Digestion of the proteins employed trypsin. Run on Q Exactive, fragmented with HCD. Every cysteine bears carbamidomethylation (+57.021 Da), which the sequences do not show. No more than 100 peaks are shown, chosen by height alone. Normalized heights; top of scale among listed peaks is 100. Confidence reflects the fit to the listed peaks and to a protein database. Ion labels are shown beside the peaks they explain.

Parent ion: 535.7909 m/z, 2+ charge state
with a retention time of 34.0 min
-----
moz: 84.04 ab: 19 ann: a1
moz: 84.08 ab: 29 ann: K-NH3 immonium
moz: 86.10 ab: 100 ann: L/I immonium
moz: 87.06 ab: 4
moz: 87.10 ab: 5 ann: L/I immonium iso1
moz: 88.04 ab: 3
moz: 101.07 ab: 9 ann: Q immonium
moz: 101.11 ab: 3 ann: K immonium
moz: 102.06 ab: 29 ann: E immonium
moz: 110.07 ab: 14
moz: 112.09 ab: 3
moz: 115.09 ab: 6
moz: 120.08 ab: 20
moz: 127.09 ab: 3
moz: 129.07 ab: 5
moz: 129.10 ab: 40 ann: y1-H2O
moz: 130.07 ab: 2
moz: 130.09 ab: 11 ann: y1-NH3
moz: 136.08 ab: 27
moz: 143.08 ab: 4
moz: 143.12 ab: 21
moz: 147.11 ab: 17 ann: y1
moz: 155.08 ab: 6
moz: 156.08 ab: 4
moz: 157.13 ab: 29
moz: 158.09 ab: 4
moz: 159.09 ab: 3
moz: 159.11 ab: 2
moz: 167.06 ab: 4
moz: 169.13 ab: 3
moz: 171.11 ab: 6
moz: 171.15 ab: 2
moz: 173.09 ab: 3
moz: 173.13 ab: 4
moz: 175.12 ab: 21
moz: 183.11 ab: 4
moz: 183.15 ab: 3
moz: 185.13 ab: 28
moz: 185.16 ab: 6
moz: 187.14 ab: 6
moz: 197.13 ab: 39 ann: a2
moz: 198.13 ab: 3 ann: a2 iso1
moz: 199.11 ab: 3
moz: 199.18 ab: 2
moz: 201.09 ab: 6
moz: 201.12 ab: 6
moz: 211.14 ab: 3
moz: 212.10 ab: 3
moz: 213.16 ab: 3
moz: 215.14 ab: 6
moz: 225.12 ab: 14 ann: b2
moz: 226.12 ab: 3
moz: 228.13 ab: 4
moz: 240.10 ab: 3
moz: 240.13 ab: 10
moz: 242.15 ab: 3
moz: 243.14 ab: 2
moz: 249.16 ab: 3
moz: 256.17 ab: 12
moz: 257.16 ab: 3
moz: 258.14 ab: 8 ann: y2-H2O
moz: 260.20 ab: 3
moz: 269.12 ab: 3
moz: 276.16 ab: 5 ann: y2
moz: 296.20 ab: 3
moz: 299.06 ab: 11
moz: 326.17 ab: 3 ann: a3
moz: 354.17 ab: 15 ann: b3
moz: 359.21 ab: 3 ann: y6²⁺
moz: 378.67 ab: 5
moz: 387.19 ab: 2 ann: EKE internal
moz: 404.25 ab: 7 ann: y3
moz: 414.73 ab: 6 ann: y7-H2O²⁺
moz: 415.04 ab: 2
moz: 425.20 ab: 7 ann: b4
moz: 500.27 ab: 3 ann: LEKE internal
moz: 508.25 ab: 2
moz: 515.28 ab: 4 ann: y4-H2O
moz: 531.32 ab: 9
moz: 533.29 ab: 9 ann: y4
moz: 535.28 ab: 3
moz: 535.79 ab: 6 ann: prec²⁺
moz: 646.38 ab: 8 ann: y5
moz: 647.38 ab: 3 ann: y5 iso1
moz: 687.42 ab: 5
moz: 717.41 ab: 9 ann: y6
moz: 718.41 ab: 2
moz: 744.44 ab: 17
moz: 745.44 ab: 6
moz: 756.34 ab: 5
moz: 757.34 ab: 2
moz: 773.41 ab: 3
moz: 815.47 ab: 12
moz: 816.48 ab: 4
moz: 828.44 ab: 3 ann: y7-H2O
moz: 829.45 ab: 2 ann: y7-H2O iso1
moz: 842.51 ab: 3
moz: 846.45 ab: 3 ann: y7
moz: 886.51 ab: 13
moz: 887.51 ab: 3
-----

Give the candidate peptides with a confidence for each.
[-17.0265]-QLEALEKEK [0.99]

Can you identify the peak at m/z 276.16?
At m/z 276.16 the ion is y2, which denotes the last 2 residues (EK), charge 1+.

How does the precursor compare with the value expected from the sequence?
The m/z should be 535.7900 in theory, so the error is +1.6 ppm.

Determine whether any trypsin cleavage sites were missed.
Total missed: 1 (after K7).

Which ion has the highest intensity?
m/z 86.10 is L/I immonium: the immonium ion of leucine or isoleucine.